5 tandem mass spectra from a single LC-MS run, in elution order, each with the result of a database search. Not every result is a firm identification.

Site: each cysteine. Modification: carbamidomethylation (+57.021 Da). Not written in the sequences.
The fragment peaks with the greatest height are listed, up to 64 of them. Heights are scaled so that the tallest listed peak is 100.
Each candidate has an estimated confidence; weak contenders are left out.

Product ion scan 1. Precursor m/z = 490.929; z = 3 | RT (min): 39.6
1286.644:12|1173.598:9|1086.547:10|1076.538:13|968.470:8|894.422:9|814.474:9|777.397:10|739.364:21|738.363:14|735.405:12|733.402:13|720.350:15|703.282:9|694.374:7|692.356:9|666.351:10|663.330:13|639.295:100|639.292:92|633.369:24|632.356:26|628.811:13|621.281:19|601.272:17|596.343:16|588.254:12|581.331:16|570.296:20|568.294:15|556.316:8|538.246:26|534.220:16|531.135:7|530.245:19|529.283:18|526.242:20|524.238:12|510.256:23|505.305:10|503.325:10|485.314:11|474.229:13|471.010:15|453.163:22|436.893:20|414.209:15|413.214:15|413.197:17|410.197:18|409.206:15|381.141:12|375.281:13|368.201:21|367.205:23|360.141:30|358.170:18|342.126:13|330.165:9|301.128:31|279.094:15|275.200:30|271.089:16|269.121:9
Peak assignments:
y4: 503.325
y5: 632.356
y6: 733.402
y6++: 367.205
y9: 1076.538
y10: 1173.598
y11++: 628.811
b5: 510.256
b6: 639.295
b7: 738.363
b9: 968.470
y4-H2O: 485.314
y7-H2O: 814.474
b6-H2O: 621.281
b7-H2O: 720.350
internal-EVT: 330.165
internal-PDE: 342.126
internal-TEE: 360.141
internal-LT(-h2o)PD: 409.206
Candidate: TLT(-h2o)PDEVTEEVKK
P(correct): 60%
Alternatives: T(-h2o)LTPDEVTEEVKK (30%)

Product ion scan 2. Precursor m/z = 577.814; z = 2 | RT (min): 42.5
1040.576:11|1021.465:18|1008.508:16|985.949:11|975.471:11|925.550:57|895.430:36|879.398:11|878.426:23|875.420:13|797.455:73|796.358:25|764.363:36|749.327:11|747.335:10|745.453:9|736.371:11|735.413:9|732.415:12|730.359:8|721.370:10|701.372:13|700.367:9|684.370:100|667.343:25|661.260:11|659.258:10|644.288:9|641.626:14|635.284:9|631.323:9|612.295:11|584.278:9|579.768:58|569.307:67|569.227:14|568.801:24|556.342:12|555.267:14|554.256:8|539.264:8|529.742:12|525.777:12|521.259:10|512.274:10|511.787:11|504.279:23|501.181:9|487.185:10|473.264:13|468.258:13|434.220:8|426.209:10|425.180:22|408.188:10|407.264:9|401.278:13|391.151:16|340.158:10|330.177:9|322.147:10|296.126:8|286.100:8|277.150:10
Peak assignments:
y3: 407.264
y5: 684.370
y6: 797.455
y7: 925.550
y8: 1040.576
b7: 895.430
b8: 1008.508
y5-NH3: 667.343
y8-H2O++: 511.787
y8-NH3++: 512.274
b3-H2O: 340.158
a3: 330.177
internal-NYF: 425.180
Candidate: NDKINYFLK
P(correct): 99%
Alternatives: none

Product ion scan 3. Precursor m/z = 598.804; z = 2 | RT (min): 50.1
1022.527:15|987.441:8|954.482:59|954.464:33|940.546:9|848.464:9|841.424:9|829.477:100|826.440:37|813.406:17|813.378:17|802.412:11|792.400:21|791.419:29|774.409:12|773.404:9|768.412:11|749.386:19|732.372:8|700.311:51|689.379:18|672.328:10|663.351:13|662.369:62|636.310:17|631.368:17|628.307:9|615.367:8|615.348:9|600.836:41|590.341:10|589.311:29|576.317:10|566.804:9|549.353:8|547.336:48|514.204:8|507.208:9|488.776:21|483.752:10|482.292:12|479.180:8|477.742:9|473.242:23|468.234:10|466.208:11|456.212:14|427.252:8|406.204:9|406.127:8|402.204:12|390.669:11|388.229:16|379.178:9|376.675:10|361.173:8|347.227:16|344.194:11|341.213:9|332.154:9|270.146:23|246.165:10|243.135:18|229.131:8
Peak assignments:
y3: 347.227
y5: 547.336
y6: 662.369
y7: 791.419
y8: 954.482
y8++: 477.742
b2: 243.135
b3: 406.204
y7-H2O: 773.404
Candidate: LEYEN(deam)SLSLK
P(correct): 99%
Alternatives: none

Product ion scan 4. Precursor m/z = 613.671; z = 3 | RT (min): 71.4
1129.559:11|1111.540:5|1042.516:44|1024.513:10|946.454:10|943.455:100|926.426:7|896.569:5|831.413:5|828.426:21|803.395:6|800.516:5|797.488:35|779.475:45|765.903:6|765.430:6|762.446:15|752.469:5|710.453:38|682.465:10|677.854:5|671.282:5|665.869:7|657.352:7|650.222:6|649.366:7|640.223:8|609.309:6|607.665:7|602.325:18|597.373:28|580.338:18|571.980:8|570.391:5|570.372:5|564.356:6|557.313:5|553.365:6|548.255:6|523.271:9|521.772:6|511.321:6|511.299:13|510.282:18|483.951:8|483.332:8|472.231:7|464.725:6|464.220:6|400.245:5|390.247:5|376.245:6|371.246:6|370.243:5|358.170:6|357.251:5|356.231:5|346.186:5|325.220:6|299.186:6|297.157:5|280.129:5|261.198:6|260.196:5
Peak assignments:
y2: 260.196
y4: 510.282
y5: 657.352
y7: 828.426
y8: 943.455
y8++: 472.231
y9: 1042.516
y9++: 521.772
y10: 1129.559
b4: 370.243
b5: 483.332
b6: 597.373
b6++: 299.186
b7: 710.453
b8: 797.488
b9: 896.569
y8-NH3: 926.426
y9-H2O: 1024.513
y10-H2O: 1111.540
b6-NH3: 580.338
b8-H2O: 779.475
b8-H2O++: 390.247
a7: 682.465
p-H2O+++: 607.665
Candidate: KIGALNLSVN(deam)GNFSYIK
P(correct): 98%
Alternatives: none

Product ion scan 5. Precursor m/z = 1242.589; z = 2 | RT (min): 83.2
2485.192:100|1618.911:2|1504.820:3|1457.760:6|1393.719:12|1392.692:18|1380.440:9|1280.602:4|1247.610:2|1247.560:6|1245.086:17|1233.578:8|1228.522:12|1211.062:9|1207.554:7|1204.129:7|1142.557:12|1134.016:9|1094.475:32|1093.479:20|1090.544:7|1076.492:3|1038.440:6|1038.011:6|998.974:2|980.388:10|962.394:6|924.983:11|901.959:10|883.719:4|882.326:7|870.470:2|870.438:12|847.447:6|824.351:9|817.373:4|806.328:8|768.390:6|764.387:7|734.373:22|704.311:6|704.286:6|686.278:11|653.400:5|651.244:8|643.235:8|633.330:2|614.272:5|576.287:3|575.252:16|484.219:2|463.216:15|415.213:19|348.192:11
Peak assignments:
y4: 348.192
y5: 463.216
y7: 633.330
y8: 734.373
y9: 847.447
y15: 1504.820
y21++: 1142.557
b4: 415.213
b5: 575.252
b6: 704.286
b8: 980.388
b9: 1093.479
y21-NH3++: 1134.016
b6-H2O: 686.278
b8-H2O: 962.394
p-H2O++: 1233.578
Candidate: SIDVCEFELPNFSVLTGLN(deam)GSGK
P(correct): 90%
Alternatives: none

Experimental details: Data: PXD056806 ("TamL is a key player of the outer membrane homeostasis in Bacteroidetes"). Taxon: Flavobacterium johnsoniae. Sample conditions: medium: CYE medium. Digestion of the proteins employed trypsin. The mass spectrometer used for acquisition was timsTOF Pro.